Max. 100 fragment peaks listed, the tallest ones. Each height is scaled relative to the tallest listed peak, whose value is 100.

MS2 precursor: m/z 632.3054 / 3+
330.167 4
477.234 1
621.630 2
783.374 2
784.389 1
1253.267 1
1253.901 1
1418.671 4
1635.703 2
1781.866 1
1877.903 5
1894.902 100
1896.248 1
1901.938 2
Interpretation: DK[hydroxyisobutyryl]FNEC[Carbamidomethyl]GHVLYADIK, low, 40%
Neutral mass: 1893.894 Da
Fragment ions:
| m/z | ion |
|---|---|
| 1418.671 | y12 |
| 783.374 | y13(2+) |
| 330.167 | b2 |
| 477.234 | b3 |
| 1635.703 | b13 |
| 1894.902 | precursor |

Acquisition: Source species: Mus musculus. Sample conditions: material: kidney. Protease for the digest: trypsin. Instrument: timsTOF Pro. Fragment peaks have been charge-reduced to 1+ wherever their charge could be determined.